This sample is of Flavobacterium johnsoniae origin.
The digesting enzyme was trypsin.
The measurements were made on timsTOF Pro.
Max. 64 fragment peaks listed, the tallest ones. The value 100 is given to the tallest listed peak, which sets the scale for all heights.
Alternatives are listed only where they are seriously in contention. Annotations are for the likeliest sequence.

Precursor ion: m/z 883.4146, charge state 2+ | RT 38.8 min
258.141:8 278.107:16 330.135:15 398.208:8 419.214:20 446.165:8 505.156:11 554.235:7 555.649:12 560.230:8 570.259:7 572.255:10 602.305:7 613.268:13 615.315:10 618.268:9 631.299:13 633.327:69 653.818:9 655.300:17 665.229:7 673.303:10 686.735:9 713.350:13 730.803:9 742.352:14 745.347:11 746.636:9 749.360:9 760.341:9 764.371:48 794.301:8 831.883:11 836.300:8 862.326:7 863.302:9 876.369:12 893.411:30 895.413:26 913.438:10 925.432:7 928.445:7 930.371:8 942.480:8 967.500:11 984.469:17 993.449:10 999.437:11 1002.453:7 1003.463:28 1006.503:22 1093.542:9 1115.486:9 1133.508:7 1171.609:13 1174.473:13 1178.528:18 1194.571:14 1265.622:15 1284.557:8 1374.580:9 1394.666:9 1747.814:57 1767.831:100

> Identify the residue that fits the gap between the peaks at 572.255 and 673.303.
Spacing 101.048 -> threonine (T), residue mass 101.048.

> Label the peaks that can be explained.
y5+ at 633.33, y6+ at 764.37, y7+ at 893.41, y8+ at 1006.50, y9+ at 1093.54, y10+ at 1194.57, y11+ at 1265.62, y12+ at 1394.67, b5+ at 572.26, b6+ at 673.30, b7+ at 760.34, b9+ at 1002.45, b10+ at 1133.51, y2-H2O+ at 258.14, y5-H2O+ at 615.32, y7-NH3+ at 876.37, b5-H2O+ at 554.24, b6-H2O+ at 655.30, b9-H2O+ at 984.47, b10-H2O+ at 1115.49

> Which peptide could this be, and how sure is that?
  EIEEATSLEMPM(ox)LEK (prob. 99%)

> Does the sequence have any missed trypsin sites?
Missed sites: 0.

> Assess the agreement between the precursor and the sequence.
The calculated value is m/z 883.4154, and the resulting error is -0.9 ppm.